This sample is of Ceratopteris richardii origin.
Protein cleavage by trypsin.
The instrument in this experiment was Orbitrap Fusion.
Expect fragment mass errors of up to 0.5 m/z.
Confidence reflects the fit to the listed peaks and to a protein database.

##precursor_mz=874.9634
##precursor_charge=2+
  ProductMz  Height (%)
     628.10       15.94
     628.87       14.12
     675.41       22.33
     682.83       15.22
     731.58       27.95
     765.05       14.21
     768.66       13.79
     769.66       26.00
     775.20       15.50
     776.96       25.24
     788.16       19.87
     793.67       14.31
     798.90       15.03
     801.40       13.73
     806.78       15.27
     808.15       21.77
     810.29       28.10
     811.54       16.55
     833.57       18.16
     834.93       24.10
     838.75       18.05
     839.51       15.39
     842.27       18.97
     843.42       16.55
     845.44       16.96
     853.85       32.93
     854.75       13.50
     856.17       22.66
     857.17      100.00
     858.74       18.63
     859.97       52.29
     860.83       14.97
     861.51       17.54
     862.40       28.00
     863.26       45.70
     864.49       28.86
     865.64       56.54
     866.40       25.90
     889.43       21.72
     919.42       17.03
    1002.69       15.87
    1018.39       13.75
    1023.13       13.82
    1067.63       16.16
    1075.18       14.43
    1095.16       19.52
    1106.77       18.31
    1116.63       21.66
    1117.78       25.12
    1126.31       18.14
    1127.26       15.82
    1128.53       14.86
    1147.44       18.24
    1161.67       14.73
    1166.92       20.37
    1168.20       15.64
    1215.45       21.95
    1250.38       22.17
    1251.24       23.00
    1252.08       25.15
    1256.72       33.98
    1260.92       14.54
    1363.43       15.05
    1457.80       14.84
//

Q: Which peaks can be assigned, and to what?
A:
y6	675.41
y8	889.43
y9	1002.69
y10	1116.63
y11	1215.45
y13	1457.80
y14(2+)	793.67
precursor-H2O(2+)	865.64

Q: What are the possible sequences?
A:
- YQEIVNLTLQDGTVR: high

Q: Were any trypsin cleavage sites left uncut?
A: No.